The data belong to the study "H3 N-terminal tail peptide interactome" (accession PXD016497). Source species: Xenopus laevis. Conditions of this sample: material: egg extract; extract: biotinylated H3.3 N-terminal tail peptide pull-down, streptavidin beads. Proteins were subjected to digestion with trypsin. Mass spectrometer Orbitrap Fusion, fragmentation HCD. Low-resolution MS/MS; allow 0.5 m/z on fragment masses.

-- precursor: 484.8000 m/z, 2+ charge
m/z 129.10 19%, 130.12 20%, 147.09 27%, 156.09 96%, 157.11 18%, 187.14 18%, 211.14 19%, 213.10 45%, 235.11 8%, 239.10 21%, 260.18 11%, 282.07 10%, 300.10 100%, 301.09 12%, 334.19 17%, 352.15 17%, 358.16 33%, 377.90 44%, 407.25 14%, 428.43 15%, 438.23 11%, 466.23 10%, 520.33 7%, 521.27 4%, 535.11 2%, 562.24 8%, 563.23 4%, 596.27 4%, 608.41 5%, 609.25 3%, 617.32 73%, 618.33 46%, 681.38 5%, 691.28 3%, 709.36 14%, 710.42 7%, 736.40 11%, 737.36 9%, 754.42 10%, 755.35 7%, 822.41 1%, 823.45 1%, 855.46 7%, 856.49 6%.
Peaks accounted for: y1 (147.09); y2 (260.18); y3 (407.25); y4 (520.33); y5 (617.32); y6 (754.42); y6^2+ (377.90); y7 (855.46); y7^2+ (428.43); b3 (352.15); b5 (562.24); b6 (709.36); b7 (822.41); y1-H2O (129.10); y1-NH3 (130.12); y6-H2O (736.40); b3-H2O (334.19); b6-H2O (691.28); a2 (187.14); a6 (681.38); b6 13C (710.42)
Top hit: ITHPLFIK
Confidence in the match: 99%
Molecular formula: C48H77N11O10
Monoisotopic mass: 967.5855 Da
Explained intensity: 42%
Species: Xenopus laevis
Measured neutral mass: 967.585 Da
Peptide ends: one end was not made by the enzyme